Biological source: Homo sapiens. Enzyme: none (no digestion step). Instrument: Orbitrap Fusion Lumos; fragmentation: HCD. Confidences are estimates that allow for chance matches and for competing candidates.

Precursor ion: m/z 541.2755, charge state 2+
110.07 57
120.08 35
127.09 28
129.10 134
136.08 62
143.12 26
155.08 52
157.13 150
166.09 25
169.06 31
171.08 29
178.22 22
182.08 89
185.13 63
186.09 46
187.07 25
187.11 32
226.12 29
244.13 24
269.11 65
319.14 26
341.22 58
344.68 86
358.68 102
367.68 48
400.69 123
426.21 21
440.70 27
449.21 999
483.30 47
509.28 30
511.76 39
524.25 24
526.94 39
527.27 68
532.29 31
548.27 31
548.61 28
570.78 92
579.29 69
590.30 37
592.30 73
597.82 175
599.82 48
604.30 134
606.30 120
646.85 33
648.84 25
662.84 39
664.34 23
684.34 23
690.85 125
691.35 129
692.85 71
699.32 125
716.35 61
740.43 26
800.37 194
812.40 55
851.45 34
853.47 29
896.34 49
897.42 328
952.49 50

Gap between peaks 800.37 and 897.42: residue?
The gap comes to 97.05. The residue that fits is proline (P), residue mass 97.05.

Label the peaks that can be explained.
182.08 [y1]; 319.14 [y2]; 800.37 [y6]; 400.69 [y6^2]; 897.42 [y7]; 449.21 [y7^2]; 185.13 [b2]; 440.70 [y7-NH3^2]; 157.13 [a2]; 226.12 [internal-PQ]; 579.29 [internal-PPQQQ]; 716.35 [internal-PPQQQH]; 110.07 [imm. H]; 136.08 [imm. Y]

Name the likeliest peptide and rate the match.
1) ALPPQQQHY 0.95

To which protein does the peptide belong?
Nardilysin (NRDC, O43847), residues 445 to 453.

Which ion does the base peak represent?
The peak at m/z 449.21 belongs to y7^2, i.e. the last 7 residues (PPQQQHY), charge 2+.